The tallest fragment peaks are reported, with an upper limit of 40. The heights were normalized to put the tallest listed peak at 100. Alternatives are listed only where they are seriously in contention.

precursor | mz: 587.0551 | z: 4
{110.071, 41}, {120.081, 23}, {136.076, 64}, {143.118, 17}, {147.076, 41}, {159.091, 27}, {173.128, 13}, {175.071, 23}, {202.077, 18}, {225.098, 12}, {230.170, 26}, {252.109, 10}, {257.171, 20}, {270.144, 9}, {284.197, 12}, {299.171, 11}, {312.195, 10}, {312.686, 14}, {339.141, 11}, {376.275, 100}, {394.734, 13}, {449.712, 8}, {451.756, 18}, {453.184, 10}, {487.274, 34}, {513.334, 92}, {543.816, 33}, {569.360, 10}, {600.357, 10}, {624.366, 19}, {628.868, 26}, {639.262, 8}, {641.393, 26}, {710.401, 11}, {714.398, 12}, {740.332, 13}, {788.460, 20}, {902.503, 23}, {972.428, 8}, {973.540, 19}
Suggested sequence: SSINSHNWYGILANFQHK[TMT6plex]
Match probability: 99%
Elemental formula: C104[13C]4H158N29[15N]O29
Monoisotopic mass: 2344.1916 Da
Precursor error: -0.1 ppm
Explained intensity: 89%
Neutral mass: 2344.191 Da
Peak annotations:
m/z 110.071: imm(H)
m/z 120.081: imm(F)
m/z 136.076: imm(Y)
m/z 147.076: a_2
m/z 159.091: imm(W)
m/z 175.071: b_2
m/z 225.098: internal-SH
m/z 230.170: tag ion
m/z 252.109: internal-HN
m/z 257.171: y_2++
m/z 270.144: b_3-H2O
m/z 284.197: internal-GIL
m/z 299.171: internal-LAN
m/z 312.686: y_3-NH3++
m/z 339.141: internal-NSH
m/z 376.275: y_1
m/z 394.734: y_4++
m/z 451.756: y_5++
m/z 453.184: internal-NSHN
m/z 487.274: y_6++
m/z 513.334: y_2
m/z 543.816: y_7++
m/z 600.357: y_8++
m/z 624.366: y_3-NH3
m/z 628.868: y_9++
m/z 641.393: y_3
m/z 710.401: y_10++
m/z 740.332: b_7
m/z 788.460: y_4
m/z 902.503: y_5
m/z 973.540: y_6

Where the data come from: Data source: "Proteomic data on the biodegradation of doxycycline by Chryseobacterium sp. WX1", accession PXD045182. Biological source: Chryseobacterium sp. P567. Conditions of this sample: strain: WX1; material: cells; time: 24 h; medium: doxycycline degradation medium. Digestion enzyme: trypsin. The instrument in this experiment was Orbitrap Exploris 480; ions were fragmented by HCD.